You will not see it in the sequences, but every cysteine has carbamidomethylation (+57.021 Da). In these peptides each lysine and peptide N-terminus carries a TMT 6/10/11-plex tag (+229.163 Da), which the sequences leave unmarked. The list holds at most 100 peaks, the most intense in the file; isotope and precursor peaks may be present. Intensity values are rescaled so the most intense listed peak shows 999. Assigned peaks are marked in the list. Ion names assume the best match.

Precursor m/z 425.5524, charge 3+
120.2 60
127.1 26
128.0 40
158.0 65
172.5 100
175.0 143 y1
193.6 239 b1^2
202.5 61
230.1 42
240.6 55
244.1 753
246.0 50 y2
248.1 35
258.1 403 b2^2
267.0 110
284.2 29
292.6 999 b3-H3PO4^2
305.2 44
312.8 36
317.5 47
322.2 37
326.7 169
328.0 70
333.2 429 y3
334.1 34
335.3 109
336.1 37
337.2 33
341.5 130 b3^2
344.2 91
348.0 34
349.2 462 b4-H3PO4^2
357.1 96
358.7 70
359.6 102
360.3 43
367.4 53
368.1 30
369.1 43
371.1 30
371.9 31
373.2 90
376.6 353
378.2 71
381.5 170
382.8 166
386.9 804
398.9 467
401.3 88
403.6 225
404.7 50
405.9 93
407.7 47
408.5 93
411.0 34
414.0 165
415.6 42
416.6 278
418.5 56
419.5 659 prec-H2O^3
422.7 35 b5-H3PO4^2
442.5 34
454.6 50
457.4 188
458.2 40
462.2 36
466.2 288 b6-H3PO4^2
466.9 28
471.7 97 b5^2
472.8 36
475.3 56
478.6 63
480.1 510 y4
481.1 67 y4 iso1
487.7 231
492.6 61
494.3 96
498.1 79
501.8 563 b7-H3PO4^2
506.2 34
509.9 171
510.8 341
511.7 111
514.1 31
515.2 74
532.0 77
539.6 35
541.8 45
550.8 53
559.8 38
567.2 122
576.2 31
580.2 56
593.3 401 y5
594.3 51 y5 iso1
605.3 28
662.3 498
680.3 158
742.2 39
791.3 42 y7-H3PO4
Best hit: RES[Phospho]LFSAR
Estimated confidence: almost certain, 99%
Competing matches: none close
Chemical formula: C49[13C]4H89N15[15N]O18P | Theoretical neutral mass: 1273.6383 Da | Precursor mass error: -2.3 ppm | Backbone bonds with an ion: 7 of 7 | Protein: S-geranylgeranyl-glutathione receptor P2RY8 (P2RY8, Q86VZ1) | Location: 322-329 | Protein's organism: Homo sapiens

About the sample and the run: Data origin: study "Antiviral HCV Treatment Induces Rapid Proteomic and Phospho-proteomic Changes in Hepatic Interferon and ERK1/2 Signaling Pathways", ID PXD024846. The origin of the sample is Homo sapiens. Experimental condition: material: liver biopsy; clinical group: chronic hepatitis C virus infection; treatment: before and after direct-acting antiviral therapy mixed in TMT plex. The peptides were measured on Orbitrap Fusion. Low-resolution MS/MS; allow 0.5 m/z on fragment masses.